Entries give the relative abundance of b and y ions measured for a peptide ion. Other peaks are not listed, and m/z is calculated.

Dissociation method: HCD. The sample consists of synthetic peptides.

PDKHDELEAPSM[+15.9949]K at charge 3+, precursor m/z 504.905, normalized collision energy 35
#1 m/z 147.113 (I 0.226) <y1>
#2 m/z 213.087 (I 0.170) <b2>
#3 m/z 239.620 (I 0.364) <y4 2+>
#4 m/z 239.624 (I 0.364) <b4 2+>
#5 m/z 294.148 (I 0.176) <y2>
#6 m/z 297.138 (I 0.206) <b5 2+>
#7 m/z 341.182 (I 0.078) <b3>
#8 m/z 361.659 (I 0.397) <b6 2+>
#9 m/z 381.180 (I 0.297) <y3>
#10 m/z 418.201 (I 0.508) <b7 2+>
#11 m/z 478.233 (I 1.000) <y4>
#12 m/z 478.241 (I 1.000) <b4>
#13 m/z 482.722 (I 0.409) <b8 2+>
#14 m/z 518.237 (I 0.375) <y9 2+>
#15 m/z 518.241 (I 0.375) <b9 2+>
#16 m/z 549.270 (I 0.521) <y5>
#17 m/z 586.766 (I 0.126) <y10 2+>
#18 m/z 593.268 (I 0.179) <b5>
#19 m/z 650.814 (I 0.108) <y11 2+>
#20 m/z 678.313 (I 0.246) <y6>
#21 m/z 708.327 (I 0.212) <y12 2+>
#22 m/z 722.310 (I 0.261) <b6>
#23 m/z 791.397 (I 0.128) <y7>
#24 m/z 835.394 (I 0.102) <b7>
#25 m/z 920.439 (I 0.070) <y8>
#26 m/z 964.437 (I 0.087) <b8>
#27 m/z 1035.466 (I 0.155) <y9>
#28 m/z 1035.474 (I 0.155) <b9>

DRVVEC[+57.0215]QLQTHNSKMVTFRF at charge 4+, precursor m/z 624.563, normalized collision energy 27
#1 m/z 166.086 (I 0.361) <y1>
#2 m/z 272.135 (I 0.053) <b2>
#3 m/z 300.161 (I 0.106) <b5 2+>
#4 m/z 322.187 (I 0.029) <y2>
#5 m/z 335.190 (I 0.066) <y5 2+>
#6 m/z 371.204 (I 0.064) <b3>
#7 m/z 380.176 (I 0.270) <b6 2+>
#8 m/z 400.710 (I 0.104) <y6 2+>
#9 m/z 444.206 (I 0.256) <b7 2+>
#10 m/z 456.568 (I 0.043) <y11 3+>
#11 m/z 464.757 (I 0.033) <y7 2+>
#12 m/z 469.256 (I 0.170) <y3>
#13 m/z 470.272 (I 0.371) <b4>
#14 m/z 499.254 (I 0.064) <y12 3+>
#15 m/z 500.748 (I 0.125) <b8 2+>
#16 m/z 536.949 (I 0.140) <y13 3+>
#17 m/z 565.295 (I 0.115) <y9 2+>
#18 m/z 570.303 (I 0.748) <y4>
#19 m/z 599.315 (I 0.668) <b5>
#20 m/z 609.626 (I 0.239) <b15 3+>
#21 m/z 615.301 (I 0.146) <b10 2+>
#22 m/z 632.978 (I 0.107) <y15 3+>
#23 m/z 633.824 (I 0.278) <y10 2+>
#24 m/z 642.649 (I 0.199) <b16 3+>
#25 m/z 669.372 (I 0.562) <y5>
#26 m/z 675.993 (I 0.042) <y16 3+>
#27 m/z 676.331 (I 0.113) <b17 3+>
#28 m/z 684.348 (I 0.792) <y11 2+>
#29 m/z 740.852 (I 0.161) <b12 2+>
#30 m/z 748.377 (I 1.000) <y12 2+>
#31 m/z 759.345 (I 0.289) <b6>
#32 m/z 784.368 (I 0.150) <b13 2+>
#33 m/z 800.412 (I 0.286) <y6>
#34 m/z 804.919 (I 0.687) <y13 2+>
#35 m/z 848.415 (I 0.348) <b14 2+>
#36 m/z 868.949 (I 0.132) <y14 2+>
#37 m/z 887.404 (I 0.463) <b7>
#38 m/z 1000.488 (I 0.113) <b8>

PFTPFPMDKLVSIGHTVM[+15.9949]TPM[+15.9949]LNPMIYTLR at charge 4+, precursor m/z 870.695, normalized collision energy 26
#1 m/z 175.119 (I 0.072) <y1>
#2 m/z 245.128 (I 0.205) <b2>
#3 m/z 288.203 (I 0.017) <y2>
#4 m/z 346.176 (I 0.283) <b3>
#5 m/z 389.251 (I 0.063) <y3>
#6 m/z 447.249 (I 0.349) <y7 2+>
#7 m/z 504.271 (I 0.086) <y8 2+>
#8 m/z 552.314 (I 0.169) <y4>
#9 m/z 587.802 (I 0.042) <b10 2+>
#10 m/z 590.297 (I 0.045) <b5>
#11 m/z 623.331 (I 0.019) <b17 3+>
#12 m/z 637.336 (I 0.036) <b11 2+>
#13 m/z 665.398 (I 0.181) <y5>
#14 m/z 672.342 (I 0.035) <b18 3+>
#15 m/z 682.857 (I 0.145) <y11 2+>
#16 m/z 706.025 (I 0.054) <b19 3+>
#17 m/z 733.381 (I 0.044) <y12 2+>
#18 m/z 736.372 (I 0.022) <y19 3+>
#19 m/z 738.376 (I 0.028) <b20 3+>
#20 m/z 787.388 (I 0.165) <b21 3+>
#21 m/z 796.439 (I 0.099) <y6>
#22 m/z 806.898 (I 0.030) <y13 2+>
#23 m/z 834.434 (I 0.060) <b15 2+>
#24 m/z 856.433 (I 0.064) <y14 2+>
#25 m/z 884.958 (I 0.033) <b16 2+>
#26 m/z 893.491 (I 1.000) <y7>
#27 m/z 934.492 (I 0.100) <b17 2+>
#28 m/z 1007.534 (I 0.156) <y8>
#29 m/z 1008.010 (I 0.120) <b18 2+>
#30 m/z 1045.535 (I 0.060) <y27 3+>
#31 m/z 1058.534 (I 0.314) <b19 2+>
#32 m/z 1060.539 (I 0.067) <y18 2+>
#33 m/z 1120.618 (I 0.111) <y9>
#34 m/z 1180.578 (I 0.126) <b21 2+>
#35 m/z 1294.141 (I 0.089) <b23 2+>

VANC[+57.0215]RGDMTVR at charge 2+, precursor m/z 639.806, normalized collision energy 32
#1 m/z 171.113 (I 0.161) <b2>
#2 m/z 175.119 (I 1.000) <y1>
#3 m/z 274.187 (I 0.125) <y2>
#4 m/z 285.156 (I 0.069) <b3>
#5 m/z 375.235 (I 0.064) <y3>
#6 m/z 445.186 (I 0.041) <b4>
#7 m/z 497.731 (I 0.086) <y8 2+>
#8 m/z 503.216 (I 0.068) <b9 2+>
#9 m/z 506.276 (I 0.980) <y4>
#10 m/z 554.753 (I 0.079) <y9 2+>
#11 m/z 590.271 (I 0.057) <y10 2+>
#12 m/z 601.287 (I 0.097) <b5>
#13 m/z 621.302 (I 0.048) <y5>
#14 m/z 678.324 (I 0.308) <y6>
#15 m/z 773.336 (I 0.907) <b7>
#16 m/z 904.376 (I 0.109) <b8>
#17 m/z 1005.424 (I 0.277) <b9>
#18 m/z 1104.492 (I 0.299) <b10>

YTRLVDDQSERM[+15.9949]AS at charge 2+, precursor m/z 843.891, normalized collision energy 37
#1 m/z 106.050 (I 0.016) <y1>
#2 m/z 177.087 (I 0.045) <y2>
#3 m/z 265.118 (I 0.176) <b2>
#4 m/z 324.122 (I 0.032) <y3>
#5 m/z 421.219 (I 0.316) <b3>
#6 m/z 432.217 (I 0.021) <b7 2+>
#7 m/z 480.223 (I 0.048) <y4>
#8 m/z 534.303 (I 0.082) <b4>
#9 m/z 633.372 (I 0.182) <b5>
#10 m/z 682.334 (I 0.376) <b11 2+>
#11 m/z 748.399 (I 1.000) <b6>
#12 m/z 824.357 (I 0.102) <y7>
#13 m/z 863.426 (I 0.986) <b7>
#14 m/z 939.384 (I 0.073) <y8>
#15 m/z 991.484 (I 0.194) <b8>
#16 m/z 1054.411 (I 0.055) <y9>
#17 m/z 1078.516 (I 0.098) <b9>
#18 m/z 1207.559 (I 0.182) <b10>
#19 m/z 1266.563 (I 0.030) <y11>
#20 m/z 1510.695 (I 0.035) <b12>

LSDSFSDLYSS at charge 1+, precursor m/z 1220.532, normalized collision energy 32
#1 m/z 193.082 (I 0.037) <y2>
#2 m/z 201.123 (I 0.227) <b2>
#3 m/z 316.150 (I 0.893) <b3>
#4 m/z 356.145 (I 0.080) <y3>
#5 m/z 403.182 (I 0.457) <b4>
#6 m/z 550.251 (I 0.601) <b5>
#7 m/z 637.283 (I 0.167) <b6>
#8 m/z 671.288 (I 0.043) <y6>
#9 m/z 752.310 (I 1.000) <b7>
#10 m/z 865.394 (I 0.298) <b8>
#11 m/z 1028.457 (I 0.089) <b9>

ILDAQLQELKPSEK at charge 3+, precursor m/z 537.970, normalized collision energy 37
#1 m/z 147.113 (I 0.374) <y1>
#2 m/z 227.175 (I 0.228) <b2>
#3 m/z 276.155 (I 0.040) <y2>
#4 m/z 342.202 (I 0.072) <b3>
#5 m/z 363.187 (I 0.104) <y3>
#6 m/z 460.240 (I 1.000) <y4>
#7 m/z 536.306 (I 0.147) <y9 2+>
#8 m/z 541.298 (I 0.044) <b5>
#9 m/z 588.335 (I 0.204) <y5>
#10 m/z 600.335 (I 0.051) <y10 2+>
#11 m/z 635.854 (I 0.104) <y11 2+>
#12 m/z 693.367 (I 0.157) <y12 2+>
#13 m/z 701.419 (I 0.171) <y6>
#14 m/z 749.909 (I 0.071) <y13 2+>
#15 m/z 830.462 (I 0.299) <y7>
#16 m/z 958.520 (I 0.196) <y8>
#17 m/z 1071.604 (I 0.246) <y9>

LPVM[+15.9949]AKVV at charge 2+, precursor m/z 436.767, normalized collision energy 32
#1 m/z 118.086 (I 0.181) <y1>
#2 m/z 211.144 (I 0.134) <b2>
#3 m/z 217.155 (I 0.133) <y2>
#4 m/z 310.213 (I 0.025) <b3>
#5 m/z 328.694 (I 0.027) <b6 2+>
#6 m/z 331.699 (I 0.039) <y6 2+>
#7 m/z 345.250 (I 0.065) <y3>
#8 m/z 378.228 (I 0.041) <b7 2+>
#9 m/z 380.225 (I 1.000) <y7 2+>
#10 m/z 416.287 (I 0.070) <y4>
#11 m/z 457.248 (I 0.050) <b4>
#12 m/z 528.285 (I 0.076) <b5>
#13 m/z 563.322 (I 0.273) <y5>
#14 m/z 656.380 (I 0.141) <b6>
#15 m/z 662.391 (I 0.211) <y6>
#16 m/z 755.448 (I 0.051) <b7>
#17 m/z 759.443 (I 0.157) <y7>

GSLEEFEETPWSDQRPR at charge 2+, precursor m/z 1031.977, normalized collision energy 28
#1 m/z 175.119 (I 0.030) <y1>
#2 m/z 272.172 (I 0.171) <y2>
#3 m/z 556.331 (I 1.000) <y4>
#4 m/z 571.789 (I 0.121) <y9 2+>
#5 m/z 636.310 (I 0.116) <y10 2+>
#6 m/z 663.298 (I 0.043) <b6>
#7 m/z 774.365 (I 0.175) <y12 2+>
#8 m/z 838.887 (I 0.186) <y13 2+>
#9 m/z 921.384 (I 0.044) <b8>
#10 m/z 1022.431 (I 0.216) <b9>
#11 m/z 1041.522 (I 0.127) <y8>
#12 m/z 1507.622 (I 0.059) <b13>

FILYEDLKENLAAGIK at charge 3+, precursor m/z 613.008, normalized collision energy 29
#1 m/z 147.113 (I 0.076) <y1>
#2 m/z 260.197 (I 0.024) <y2>
#3 m/z 261.160 (I 0.270) <b2>
#4 m/z 317.218 (I 0.037) <y3>
#5 m/z 374.244 (I 0.035) <b3>
#6 m/z 388.255 (I 0.027) <y4>
#7 m/z 459.293 (I 0.033) <y5>
#8 m/z 472.282 (I 0.021) <y9 2+>
#9 m/z 528.824 (I 0.067) <y10 2+>
#10 m/z 586.338 (I 0.060) <y11 2+>
#11 m/z 650.859 (I 0.147) <y12 2+>
#12 m/z 686.420 (I 0.035) <y7>
#13 m/z 732.391 (I 0.404) <y13 2+>
#14 m/z 788.933 (I 1.000) <y14 2+>
#15 m/z 815.462 (I 0.100) <y8>
#16 m/z 845.475 (I 0.108) <y15 2+>
#17 m/z 943.557 (I 0.062) <y9>
#18 m/z 1056.641 (I 0.034) <y10>
#19 m/z 1171.668 (I 0.026) <y11>
#20 m/z 1300.711 (I 0.029) <y12>

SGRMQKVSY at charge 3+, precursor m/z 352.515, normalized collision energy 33
#1 m/z 145.061 (I 0.031) <b2>
#2 m/z 151.085 (I 0.049) <b3 2+>
#3 m/z 182.081 (I 1.000) <y1>
#4 m/z 269.113 (I 0.385) <y2>
#5 m/z 301.162 (I 0.306) <b3>
#6 m/z 344.682 (I 0.066) <b6 2+>
#7 m/z 394.216 (I 0.233) <b7 2+>
#8 m/z 432.202 (I 0.078) <b4>
#9 m/z 484.753 (I 0.152) <y8 2+>
#10 m/z 496.277 (I 0.072) <y4>
#11 m/z 560.261 (I 0.203) <b5>
#12 m/z 688.356 (I 0.188) <b6>